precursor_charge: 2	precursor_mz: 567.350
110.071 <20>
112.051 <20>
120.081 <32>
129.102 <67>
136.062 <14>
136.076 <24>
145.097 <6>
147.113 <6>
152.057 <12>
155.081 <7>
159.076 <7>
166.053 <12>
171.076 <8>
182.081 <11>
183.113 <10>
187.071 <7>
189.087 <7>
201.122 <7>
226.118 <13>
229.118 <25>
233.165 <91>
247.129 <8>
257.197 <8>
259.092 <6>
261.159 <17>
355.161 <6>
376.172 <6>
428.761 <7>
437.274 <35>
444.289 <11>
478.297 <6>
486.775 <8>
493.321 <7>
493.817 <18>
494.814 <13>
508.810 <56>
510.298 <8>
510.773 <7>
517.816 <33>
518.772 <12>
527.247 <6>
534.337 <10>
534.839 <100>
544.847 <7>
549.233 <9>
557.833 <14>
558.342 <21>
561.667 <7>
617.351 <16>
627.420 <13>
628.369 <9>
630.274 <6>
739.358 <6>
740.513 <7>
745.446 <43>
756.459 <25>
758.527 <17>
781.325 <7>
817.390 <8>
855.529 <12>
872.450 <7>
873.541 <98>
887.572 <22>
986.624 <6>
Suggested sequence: FIKKKIEEV
Est. probability: 99%
PTMs: none
Chemical formula: C54H92N12O14
Monoisotopic mass: 1132.6856 Da
Backbone bonds with an ion: 7 of 8
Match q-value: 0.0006
From protein: Testis-expressed protein 2 (TEX2, Q8IWB9)
Position in protein: 1008-1016
Taxon: Homo sapiens
Observed mass: 1132.685 Da
Assignments: F immonium at 120.08; y2-18 at 229.12; a2 at 233.17; y2 at 247.13; int KK at 257.20; int EE at 259.09; b2 at 261.16; y3 at 376.17; y7-17^2 at 428.76; y7^2 at 437.27; b7^2 at 444.29; y8^2 at 493.82; b8^2 at 508.81; prec-18^2 at 558.34; y5 at 617.35; b6-18 at 740.51; y6 at 745.45; b6 at 758.53; y7-18 at 855.53; y7 at 873.54; b7 at 887.57; y8 at 986.62

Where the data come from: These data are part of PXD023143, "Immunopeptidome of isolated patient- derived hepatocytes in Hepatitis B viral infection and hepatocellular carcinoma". Taxon: Homo sapiens. The sample: extract: HLA-I bound peptides (immunoprecipitation). The peptides were analyzed without enzymatic digestion. Fragmentation: HCD; instrument: Orbitrap Fusion Lumos.